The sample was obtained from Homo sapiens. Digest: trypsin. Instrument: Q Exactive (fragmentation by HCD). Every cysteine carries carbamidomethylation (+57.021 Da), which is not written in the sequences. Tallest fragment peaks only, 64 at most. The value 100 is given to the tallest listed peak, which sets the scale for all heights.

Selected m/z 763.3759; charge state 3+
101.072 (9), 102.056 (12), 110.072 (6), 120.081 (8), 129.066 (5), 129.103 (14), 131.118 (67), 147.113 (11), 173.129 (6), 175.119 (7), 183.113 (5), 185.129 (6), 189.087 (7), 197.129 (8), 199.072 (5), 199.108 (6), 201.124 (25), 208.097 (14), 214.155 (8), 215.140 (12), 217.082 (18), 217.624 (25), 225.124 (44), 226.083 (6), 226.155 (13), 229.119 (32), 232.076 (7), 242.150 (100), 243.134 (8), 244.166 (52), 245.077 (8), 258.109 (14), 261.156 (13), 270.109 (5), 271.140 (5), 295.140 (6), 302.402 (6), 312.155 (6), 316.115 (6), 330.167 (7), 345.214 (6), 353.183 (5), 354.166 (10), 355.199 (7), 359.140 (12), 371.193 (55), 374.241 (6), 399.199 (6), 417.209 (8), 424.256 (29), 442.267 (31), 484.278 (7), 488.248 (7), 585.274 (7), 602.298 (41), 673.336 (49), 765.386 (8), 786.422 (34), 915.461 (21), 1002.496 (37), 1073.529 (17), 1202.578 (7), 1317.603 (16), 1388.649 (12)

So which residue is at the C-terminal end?
K (lysine).

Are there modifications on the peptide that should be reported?
Yes. What should be reported: a diglycine remnant of ubiquitin on K7.

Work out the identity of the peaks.
immonium Q 101.07 | immonium E 102.06 | y1-18 129.10 | y1 147.11 | int LS-28 173.13 | int LS-18 183.11 | int LA 185.13 | int SE-28 189.09 | int SE-18 199.07 | int PT 199.11 | int LS 201.12 | a2 214.16 | int EL-28 215.14 | int SE 217.08 | b2-17 225.12 | y2-18 226.16 | int AC 232.08 | b2 242.15 | int EL 243.13 | y2 244.17 | int DE 245.08 | int QE 258.11 | int ELS-18 312.16 | int ADE 316.12 | int ELS 330.17 | y3 345.21 | b3-18 353.18 | b3-17 354.17 | int CPT 359.14 | b3 371.19 | int SSK[+114.0429]-18 399.20 | int SSK[+114.0429] 417.21 | y4-18 424.26 | y4 442.27 | b4 484.28 | int SSK[+114.0429]A 488.25 | y5-17 585.27 | y5 602.30 | y6 673.34 | y7 786.42 | y8 915.46 | y9 1002.50 | y10 1073.53 | y11 1202.58 | y12 1317.60 | y13 1388.65

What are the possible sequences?
LQELSSK[+114.0429]ADEASELACPTPK
How sure: 99%

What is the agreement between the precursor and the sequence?
The theoretical value, m/z 763.3740, yields a relative error of +2.5 ppm.

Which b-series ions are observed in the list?
b2, b3 and b4.